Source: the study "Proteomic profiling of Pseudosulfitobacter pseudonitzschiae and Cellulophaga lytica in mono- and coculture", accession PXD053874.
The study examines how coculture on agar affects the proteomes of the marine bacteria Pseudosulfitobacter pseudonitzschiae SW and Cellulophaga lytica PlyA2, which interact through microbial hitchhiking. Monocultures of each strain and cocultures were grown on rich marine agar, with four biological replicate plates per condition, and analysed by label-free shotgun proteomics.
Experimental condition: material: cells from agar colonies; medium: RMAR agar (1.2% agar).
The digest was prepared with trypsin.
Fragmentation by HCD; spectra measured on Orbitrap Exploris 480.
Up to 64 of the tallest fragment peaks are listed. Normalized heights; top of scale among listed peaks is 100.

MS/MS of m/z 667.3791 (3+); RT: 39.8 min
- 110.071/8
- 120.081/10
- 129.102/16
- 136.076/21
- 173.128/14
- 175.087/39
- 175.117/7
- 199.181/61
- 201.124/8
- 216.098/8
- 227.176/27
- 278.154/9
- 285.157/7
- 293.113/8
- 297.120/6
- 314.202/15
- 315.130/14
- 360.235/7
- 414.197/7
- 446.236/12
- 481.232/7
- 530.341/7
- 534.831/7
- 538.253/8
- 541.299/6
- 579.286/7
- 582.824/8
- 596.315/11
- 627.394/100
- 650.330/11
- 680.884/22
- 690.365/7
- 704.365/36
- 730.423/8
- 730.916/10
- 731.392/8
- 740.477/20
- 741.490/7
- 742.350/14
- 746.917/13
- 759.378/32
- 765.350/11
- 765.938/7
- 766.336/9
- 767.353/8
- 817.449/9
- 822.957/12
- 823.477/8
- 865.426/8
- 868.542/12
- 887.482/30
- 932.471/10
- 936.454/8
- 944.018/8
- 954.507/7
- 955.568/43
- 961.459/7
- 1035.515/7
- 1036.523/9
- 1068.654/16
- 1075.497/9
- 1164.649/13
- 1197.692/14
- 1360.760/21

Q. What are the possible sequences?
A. LLENAVYEISQLPGIGKR (0.99)

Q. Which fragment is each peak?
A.
mz,ion
136.076,immonium Y
173.128,int. IS-28
175.117,y1
199.181,a2
201.124,int. IS
216.098,int. SQ
227.176,b2
285.157,int. NAV
293.113,int. YE
297.120,int. ENA-18
314.202,y6^2
315.130,int. ENA
360.235,y3
414.197,int. ENAV
530.341,y5
534.831,y10^2
541.299,b5
627.394,y6
680.884,y12^2
730.423,y13^2
740.477,y7
765.938,y14^2
822.957,y15^2
868.542,y8
887.482,y16^2
932.471,b8
944.018,y17^2
955.568,y9
1068.654,y10
1197.692,y11
1360.760,y12